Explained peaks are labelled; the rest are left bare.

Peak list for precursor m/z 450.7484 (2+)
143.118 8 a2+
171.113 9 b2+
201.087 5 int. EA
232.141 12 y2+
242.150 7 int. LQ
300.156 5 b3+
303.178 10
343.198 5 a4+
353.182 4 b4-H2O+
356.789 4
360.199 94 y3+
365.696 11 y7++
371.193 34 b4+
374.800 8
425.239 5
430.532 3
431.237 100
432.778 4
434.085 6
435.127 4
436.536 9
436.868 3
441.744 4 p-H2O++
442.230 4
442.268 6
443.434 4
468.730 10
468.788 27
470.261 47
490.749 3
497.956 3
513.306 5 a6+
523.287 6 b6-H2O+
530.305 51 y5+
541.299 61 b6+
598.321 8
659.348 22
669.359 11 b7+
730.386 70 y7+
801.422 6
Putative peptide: GLEAGLQGR
Chance of being right: 0.98
PTMs: none
Elemental formula: C37H65N13O13
Calculated monoisotopic mass: 899.4825 Da
Error: -0.3 ppm
Explained intensity: 57%
Protein match: N-acetylmuramoyl-L-alanine amidase (PGLYRP2, Q96PD5)
Protein positions: 127-135
Taxon: Homo sapiens

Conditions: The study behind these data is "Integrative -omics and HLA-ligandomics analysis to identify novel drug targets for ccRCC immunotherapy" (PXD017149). Species of origin: Homo sapiens. Sample conditions: material: non-tumor kidney tissue; clinical group: non-tumor tissue of ccRCC patient. Sample preparation did not include digestion with a protease. Peptides were fragmented with CID and the spectra were recorded on LTQ Orbitrap.